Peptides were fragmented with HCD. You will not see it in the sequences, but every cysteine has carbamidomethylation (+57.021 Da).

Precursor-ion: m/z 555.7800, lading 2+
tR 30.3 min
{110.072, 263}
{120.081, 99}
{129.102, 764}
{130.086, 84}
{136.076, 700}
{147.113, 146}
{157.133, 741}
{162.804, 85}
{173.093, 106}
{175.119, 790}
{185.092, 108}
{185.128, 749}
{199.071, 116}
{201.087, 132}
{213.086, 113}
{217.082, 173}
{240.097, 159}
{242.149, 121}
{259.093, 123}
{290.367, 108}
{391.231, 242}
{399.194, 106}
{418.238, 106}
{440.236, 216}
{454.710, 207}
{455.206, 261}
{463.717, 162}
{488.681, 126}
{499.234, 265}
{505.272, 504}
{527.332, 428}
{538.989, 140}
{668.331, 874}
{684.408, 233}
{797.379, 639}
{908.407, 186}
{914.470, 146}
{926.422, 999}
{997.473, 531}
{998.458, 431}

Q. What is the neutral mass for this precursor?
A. With 1.00728 as the proton mass, (m/z − 1.00728) × 2 = 1109.545 Da.

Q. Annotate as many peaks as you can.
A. [(926.42, "y7"), (668.33, "y5"), (175.12, "y1"), (185.13, "b2"), (157.13, "a2"), (136.08, "imm(Y)"), (797.38, "y6"), (505.27, "y4"), (499.23, "y8 2+"), (455.21, "y7-NH3 2+"), (454.71, "y7-H2O 2+"), (908.41, "y7-H2O"), (463.72, "y7 2+"), (201.09, "AE internal"), (259.09, "EE internal"), (418.24, "y3"), (173.09, "AE-CO internal"), (399.19, "y6 2+")]

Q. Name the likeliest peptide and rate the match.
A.
  LAEEYSKDR (probable)

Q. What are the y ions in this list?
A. y1, y3, y4, y5, y6, y7 and y8.